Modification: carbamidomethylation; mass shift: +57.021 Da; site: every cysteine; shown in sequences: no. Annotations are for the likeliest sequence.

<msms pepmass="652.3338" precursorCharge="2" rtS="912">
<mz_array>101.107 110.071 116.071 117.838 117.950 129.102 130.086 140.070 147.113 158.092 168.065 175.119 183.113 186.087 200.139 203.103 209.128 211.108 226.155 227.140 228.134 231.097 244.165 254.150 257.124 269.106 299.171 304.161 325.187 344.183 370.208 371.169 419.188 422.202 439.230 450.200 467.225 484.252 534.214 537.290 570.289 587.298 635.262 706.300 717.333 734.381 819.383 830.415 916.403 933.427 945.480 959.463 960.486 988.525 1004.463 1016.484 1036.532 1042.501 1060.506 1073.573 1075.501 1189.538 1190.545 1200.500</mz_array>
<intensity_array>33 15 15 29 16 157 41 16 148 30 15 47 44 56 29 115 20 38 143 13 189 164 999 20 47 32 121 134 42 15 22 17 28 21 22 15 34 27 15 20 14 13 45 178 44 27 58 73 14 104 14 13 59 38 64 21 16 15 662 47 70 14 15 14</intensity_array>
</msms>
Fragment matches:
y1 147.113
y2 244.165
y5 570.289
y8 960.486
y9 1073.573
y9(2+) 537.290
b2 231.097
b3 344.183
b6 734.381
b8 945.480
b9 1060.506
y1-18 129.102
y1-17 130.086
y2-18 226.155
y2-17 227.140
b9-18 1042.501
a2 203.103
imm K 101.107
Best candidate: TEISFRPNDPK
Chance of being right: 90%
Competing matches: none
Modifications: none; Chemical formula: C57H90N16O19; Calculated monoisotopic mass: 1302.6568 Da; Mass error: -2.9 ppm; Bonds covered: 6 of 10; Protein's organism: Mus musculus; Observed mass: 1302.653 Da

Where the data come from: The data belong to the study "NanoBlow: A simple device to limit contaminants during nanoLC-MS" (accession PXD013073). Origin (species): Mus musculus. Recorded for this sample: material: brain tryptic digest; dose: 500 ng peptide injected. Cleavage enzyme: trypsin. Fragment spectra were generated by HCD and measured on Q Exactive.